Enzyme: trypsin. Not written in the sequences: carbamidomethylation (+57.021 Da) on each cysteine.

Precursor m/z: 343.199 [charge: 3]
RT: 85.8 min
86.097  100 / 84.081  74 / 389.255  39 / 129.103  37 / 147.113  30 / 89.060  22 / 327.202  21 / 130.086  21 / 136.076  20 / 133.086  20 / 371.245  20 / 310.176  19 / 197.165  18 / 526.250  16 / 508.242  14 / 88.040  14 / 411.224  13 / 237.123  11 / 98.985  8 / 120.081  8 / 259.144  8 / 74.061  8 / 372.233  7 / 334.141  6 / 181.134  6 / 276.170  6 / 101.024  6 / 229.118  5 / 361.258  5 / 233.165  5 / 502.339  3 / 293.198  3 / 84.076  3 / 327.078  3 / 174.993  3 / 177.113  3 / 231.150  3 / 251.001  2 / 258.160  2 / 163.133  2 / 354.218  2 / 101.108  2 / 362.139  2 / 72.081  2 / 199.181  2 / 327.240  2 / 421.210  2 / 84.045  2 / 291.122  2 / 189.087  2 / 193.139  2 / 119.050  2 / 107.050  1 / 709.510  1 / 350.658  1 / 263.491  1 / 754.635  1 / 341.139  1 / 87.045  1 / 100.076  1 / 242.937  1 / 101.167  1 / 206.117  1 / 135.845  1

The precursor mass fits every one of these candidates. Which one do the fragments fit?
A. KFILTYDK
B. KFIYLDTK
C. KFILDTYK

Option C, KFILDTYK. Series b and y, matched ions: 6 for A, 4 for B and 9 for C.

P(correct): 0.99
Peak annotations: 147.113 (y1); 74.061 (y1^2); 310.176 (y2); 411.224 (y3); 206.117 (y3^2); 526.250 (y4); 276.170 (b2); 389.255 (b3); 502.339 (b4); 129.103 (y1-H2O); 130.086 (y1-NH3); 508.242 (y4-H2O); 258.160 (b2-H2O); 259.144 (b2-NH3); 371.245 (b3-H2O); 101.108 (a1); 361.258 (a3); 229.118 (int LD); 84.081 (imm K-NH3); 86.097 (imm L/I); 88.040 (imm D); 120.081 (imm F); 136.076 (imm Y)